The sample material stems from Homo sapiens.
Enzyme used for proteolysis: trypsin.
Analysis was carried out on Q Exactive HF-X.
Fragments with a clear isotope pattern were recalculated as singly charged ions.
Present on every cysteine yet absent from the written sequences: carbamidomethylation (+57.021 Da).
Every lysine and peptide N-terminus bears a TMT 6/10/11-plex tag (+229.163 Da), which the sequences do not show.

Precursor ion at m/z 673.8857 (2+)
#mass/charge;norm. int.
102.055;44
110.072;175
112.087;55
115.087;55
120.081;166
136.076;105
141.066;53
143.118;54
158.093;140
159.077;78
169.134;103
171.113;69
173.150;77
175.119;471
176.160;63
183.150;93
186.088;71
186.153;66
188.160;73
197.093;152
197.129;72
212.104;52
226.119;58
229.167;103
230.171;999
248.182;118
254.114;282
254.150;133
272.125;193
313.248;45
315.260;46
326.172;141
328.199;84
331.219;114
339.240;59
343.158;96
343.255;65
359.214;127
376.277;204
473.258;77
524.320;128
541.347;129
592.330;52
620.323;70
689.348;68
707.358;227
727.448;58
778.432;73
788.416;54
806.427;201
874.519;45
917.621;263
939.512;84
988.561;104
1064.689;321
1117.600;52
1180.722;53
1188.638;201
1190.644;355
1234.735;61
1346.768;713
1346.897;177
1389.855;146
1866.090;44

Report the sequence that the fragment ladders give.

The precursor's neutral mass is 1345.757 Da, given m/z 673.8857 and charge 2+.

From a start of water plus a proton (19.018), the y ions read from the C-terminal end:
y1 175.119: +156.101 = R
y? 541.347: +366.228 = a gap of unknown composition
y? 727.448: +186.101 = possibly S + V (order not shown)
y? 874.519: +147.071 = F
y? 988.561: +114.042 = N
Intact peptide (MH+) less the final y ion: 358.20 = E with the terminal +229.16

b ladder (N-terminus first), start = proton (1.007):
b1 359.214: +358.207 = E with the terminal +229.16
b2 473.258: +114.044 = N
b3 620.323: +147.065 = F
b4 707.358: +87.035 = S
b5 806.427: +99.069 = V

So far the sequence reads ENFSV(366.228 Da)R, with masses in place of the unread parts.

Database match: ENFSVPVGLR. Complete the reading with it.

PVGL accounts for the 366.228 gap (calc. 366.227).
The peptide's calculated mass is 1345.756 Da.

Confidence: near certain, 99%
Explained peaks: whole tag at 230.171 | precursor at 1346.768 | y1 at 175.119 | b4 at 707.358 | b5 at 806.427 | F immonium at 120.081 | y1-NH3 at 158.093 | int(PVG) at 254.150 | y5 at 541.347 | y5-NH3 at 524.320 | b1 at 359.214 | a1 at 331.219 | y9 at 988.561 | y3-NH3 at 328.199 | b2 at 473.258 | a5 at 778.432 | b3 at 620.323 | b4-H2O at 689.348 | y7 at 727.448 | R-NH3 immonium at 112.087 | b5-H2O at 788.416 | a3 at 592.330 | y8 at 874.519 | E immonium at 102.055